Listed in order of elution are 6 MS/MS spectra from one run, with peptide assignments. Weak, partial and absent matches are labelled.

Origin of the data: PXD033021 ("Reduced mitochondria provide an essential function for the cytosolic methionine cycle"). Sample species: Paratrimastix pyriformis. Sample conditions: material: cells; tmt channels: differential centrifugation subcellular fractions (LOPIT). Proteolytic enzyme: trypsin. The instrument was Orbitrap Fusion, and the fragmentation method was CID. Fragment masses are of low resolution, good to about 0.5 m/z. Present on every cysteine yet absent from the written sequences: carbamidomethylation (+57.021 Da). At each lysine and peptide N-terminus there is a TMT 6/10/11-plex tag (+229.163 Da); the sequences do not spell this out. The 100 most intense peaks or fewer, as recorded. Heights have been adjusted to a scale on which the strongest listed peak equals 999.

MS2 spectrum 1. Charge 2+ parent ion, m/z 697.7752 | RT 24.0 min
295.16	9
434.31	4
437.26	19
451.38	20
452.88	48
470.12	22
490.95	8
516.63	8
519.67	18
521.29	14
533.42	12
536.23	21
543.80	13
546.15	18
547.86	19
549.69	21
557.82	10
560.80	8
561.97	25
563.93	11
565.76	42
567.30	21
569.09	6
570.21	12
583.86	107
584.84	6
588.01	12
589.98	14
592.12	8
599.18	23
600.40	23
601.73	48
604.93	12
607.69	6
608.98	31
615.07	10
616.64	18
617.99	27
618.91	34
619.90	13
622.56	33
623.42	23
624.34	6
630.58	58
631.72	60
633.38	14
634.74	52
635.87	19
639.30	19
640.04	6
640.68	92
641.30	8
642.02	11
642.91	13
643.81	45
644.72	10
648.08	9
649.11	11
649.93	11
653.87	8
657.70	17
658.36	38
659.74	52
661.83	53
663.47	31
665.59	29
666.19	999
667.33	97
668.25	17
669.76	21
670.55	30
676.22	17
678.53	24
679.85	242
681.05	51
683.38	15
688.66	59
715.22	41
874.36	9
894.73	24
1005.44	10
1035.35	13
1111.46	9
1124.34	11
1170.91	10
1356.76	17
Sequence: not identified

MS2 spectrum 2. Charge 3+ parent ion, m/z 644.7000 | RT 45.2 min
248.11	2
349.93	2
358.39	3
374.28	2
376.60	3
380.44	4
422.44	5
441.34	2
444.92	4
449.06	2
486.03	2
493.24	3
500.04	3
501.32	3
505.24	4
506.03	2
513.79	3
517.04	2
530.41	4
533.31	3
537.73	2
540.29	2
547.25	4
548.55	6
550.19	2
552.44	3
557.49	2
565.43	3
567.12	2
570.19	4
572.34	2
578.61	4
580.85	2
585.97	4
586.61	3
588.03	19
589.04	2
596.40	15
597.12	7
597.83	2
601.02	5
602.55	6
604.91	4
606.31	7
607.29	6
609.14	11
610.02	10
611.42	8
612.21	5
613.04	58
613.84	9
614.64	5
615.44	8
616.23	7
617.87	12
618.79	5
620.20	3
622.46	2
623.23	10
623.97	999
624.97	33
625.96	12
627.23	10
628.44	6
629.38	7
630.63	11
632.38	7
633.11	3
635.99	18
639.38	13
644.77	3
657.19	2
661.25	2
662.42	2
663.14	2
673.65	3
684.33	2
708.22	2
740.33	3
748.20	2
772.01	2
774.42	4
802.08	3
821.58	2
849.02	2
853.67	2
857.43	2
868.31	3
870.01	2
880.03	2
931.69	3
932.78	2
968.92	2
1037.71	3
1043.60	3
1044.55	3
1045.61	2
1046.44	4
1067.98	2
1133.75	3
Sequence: unassigned

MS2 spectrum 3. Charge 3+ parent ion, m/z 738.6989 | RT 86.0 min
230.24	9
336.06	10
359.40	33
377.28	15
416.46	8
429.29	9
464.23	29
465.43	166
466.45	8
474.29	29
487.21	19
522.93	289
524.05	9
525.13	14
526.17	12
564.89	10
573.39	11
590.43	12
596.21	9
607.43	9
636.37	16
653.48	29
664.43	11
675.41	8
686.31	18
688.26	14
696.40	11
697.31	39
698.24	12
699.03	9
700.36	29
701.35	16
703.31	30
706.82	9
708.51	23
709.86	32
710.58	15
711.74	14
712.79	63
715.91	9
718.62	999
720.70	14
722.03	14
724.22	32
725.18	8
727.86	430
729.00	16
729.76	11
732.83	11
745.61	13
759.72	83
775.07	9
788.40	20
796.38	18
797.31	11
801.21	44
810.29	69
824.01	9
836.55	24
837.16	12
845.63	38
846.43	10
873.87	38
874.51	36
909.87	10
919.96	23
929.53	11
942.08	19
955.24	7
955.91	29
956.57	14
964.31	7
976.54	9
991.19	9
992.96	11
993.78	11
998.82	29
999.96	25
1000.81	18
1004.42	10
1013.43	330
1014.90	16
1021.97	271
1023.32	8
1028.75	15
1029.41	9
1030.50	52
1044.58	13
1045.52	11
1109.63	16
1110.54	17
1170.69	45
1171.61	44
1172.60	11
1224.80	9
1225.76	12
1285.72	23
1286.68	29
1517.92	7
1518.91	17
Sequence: no confident match

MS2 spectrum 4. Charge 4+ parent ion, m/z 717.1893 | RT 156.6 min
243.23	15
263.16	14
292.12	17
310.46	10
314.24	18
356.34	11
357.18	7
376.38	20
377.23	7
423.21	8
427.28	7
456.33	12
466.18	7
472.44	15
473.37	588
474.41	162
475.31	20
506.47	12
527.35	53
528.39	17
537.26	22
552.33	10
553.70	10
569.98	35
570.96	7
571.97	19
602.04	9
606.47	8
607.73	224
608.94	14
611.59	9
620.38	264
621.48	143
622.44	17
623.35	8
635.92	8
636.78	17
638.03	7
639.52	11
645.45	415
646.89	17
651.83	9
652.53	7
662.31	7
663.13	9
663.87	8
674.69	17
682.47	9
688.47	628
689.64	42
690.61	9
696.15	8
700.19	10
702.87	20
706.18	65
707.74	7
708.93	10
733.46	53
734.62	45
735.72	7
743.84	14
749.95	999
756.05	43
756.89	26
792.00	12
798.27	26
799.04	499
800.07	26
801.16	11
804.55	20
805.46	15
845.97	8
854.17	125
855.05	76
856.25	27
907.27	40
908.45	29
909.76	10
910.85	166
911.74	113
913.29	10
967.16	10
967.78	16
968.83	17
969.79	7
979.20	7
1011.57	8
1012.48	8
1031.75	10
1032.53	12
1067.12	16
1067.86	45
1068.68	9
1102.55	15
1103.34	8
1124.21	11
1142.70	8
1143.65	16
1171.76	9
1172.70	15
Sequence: KPPLLVDSSDPVLLEAIFPK [highly likely, 95%]
Fragment assignments:
473.37 → y2
620.38 → y3
733.46 → y4
756.05 → b10 2+
854.17 → b12 2+
910.85 → b13 2+
474.41 → y2 isotope
621.48 → y3 isotope

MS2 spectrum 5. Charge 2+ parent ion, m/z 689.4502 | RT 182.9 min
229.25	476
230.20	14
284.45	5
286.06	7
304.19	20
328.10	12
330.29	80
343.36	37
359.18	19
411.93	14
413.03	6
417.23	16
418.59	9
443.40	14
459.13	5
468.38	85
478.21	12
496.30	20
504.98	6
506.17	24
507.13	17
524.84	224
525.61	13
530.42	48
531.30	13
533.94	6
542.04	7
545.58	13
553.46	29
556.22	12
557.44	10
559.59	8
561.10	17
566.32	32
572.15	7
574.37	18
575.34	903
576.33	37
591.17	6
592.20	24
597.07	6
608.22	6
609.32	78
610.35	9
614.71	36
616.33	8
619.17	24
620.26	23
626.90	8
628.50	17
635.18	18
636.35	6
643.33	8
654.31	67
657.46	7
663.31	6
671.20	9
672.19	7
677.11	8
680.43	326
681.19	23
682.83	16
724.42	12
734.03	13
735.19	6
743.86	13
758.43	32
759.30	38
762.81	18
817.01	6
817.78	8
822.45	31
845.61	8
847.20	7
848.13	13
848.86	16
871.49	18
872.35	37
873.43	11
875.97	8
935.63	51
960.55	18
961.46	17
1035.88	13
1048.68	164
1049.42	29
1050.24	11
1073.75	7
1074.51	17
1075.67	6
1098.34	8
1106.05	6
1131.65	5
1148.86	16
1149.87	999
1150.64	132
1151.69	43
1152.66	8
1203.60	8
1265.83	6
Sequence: no reliable match

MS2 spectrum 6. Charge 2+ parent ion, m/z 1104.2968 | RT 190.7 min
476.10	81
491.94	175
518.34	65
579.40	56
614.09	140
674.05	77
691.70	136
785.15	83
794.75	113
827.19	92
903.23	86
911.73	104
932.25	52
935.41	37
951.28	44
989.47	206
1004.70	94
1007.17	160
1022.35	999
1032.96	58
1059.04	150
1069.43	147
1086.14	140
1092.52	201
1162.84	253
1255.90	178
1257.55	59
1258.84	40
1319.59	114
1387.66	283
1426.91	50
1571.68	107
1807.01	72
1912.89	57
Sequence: no confident match